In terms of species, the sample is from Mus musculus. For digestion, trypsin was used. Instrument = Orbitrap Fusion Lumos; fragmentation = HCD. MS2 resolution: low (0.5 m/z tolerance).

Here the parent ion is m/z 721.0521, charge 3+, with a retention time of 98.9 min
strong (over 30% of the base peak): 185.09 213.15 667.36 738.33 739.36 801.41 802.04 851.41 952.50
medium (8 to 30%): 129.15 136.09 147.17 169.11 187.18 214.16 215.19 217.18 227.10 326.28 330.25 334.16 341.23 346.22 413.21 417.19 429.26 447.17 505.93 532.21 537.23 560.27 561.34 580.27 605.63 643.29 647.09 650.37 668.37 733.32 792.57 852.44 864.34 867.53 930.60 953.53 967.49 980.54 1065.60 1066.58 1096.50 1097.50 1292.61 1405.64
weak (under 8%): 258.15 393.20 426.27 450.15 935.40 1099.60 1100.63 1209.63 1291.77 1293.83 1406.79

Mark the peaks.
136.09: immonium Y, 147.17: y1, 185.09: a2, 213.15: b2, 215.19: b4^2+, 258.15: y2-17, 326.28: b3, 334.16: y6^2+, 346.22: y3, 417.19: y4, 426.27: y8^2+, 429.26: b4, 560.27: b5, 561.34: b5 isotope, 580.27: y5, 605.63: b12^2+, 650.37: y6-17, 667.36: y6, 668.37: y6 isotope, 738.33: y7, 739.36: y7 isotope, 792.57: y16-18^2+, 801.41: y16^2+, 851.41: y8, 952.50: y9, 953.53: y9 isotope, 967.49: b10, 1065.60: y10, 1066.58: y10 isotope, 1096.50: b11, 1097.50: b11 isotope, 1209.63: b12, 1291.77: y12, 1292.61: b13-18, 1405.64: y14, 1406.79: y14 isotope

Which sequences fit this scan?
VLICMPVGGPELTLASYAAQK
Assignment confidence: confident, 99%
Could also be: n/a

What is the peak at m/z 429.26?
m/z 429.26 is identified as b4, representing the first 4 residues (VLIC), charge 1+.

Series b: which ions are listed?
b2, b3, b4, b5, b10, b11 and b12.

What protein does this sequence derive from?
Phosphatase and actin regulator 1 (Phactr1, Q2M3X8), residues 245 to 265.

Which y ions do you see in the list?
y1, y3, y4, y5, y6, y7, y8, y9, y10, y12, y14 and y16.